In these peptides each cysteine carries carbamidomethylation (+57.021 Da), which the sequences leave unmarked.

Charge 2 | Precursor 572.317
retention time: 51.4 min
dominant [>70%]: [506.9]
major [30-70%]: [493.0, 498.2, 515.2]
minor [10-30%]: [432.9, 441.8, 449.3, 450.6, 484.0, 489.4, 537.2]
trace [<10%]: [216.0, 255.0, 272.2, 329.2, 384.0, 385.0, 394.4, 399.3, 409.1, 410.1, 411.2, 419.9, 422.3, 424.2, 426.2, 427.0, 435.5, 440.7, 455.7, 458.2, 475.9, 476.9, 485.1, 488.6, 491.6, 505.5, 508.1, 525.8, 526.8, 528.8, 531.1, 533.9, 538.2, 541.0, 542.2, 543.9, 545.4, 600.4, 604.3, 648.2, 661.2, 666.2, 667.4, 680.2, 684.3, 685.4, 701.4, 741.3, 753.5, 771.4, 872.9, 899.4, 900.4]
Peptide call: DRHKFSQIL 99%
Mods: none
Chemical formula: C51H82N16O14
Calculated mass: 1142.6196 Da
Matched intensity: 38%
Cleavages seen: 8 of 8
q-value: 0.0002
Source protein: Carbamoyl phosphate synthase arginine-specific large chain, mitochondrial (arg4, O94313)
Protein positions: 743-751
Organism: Schizosaccharomyces pombe
Annotation: 515.2 y8++ | 272.2 b2 | 409.1 b3 | 537.2 b4 | 684.3 b5 | 771.4 b6 | 899.4 b7 | 506.9 b8++ | 255.0 b2-NH3 | 666.2 b5-H2O | 410.1 b3 isotope | 538.2 b4 isotope | 685.4 b5 isotope | 900.4 b7 isotope

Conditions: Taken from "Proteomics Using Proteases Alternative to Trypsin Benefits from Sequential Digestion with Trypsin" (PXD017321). Material from Schizosaccharomyces pombe OY26 was analysed. Instrument and fragmentation method: LTQ Orbitrap Elite, CID. Low-resolution MS/MS; allow 0.5 m/z on fragment masses.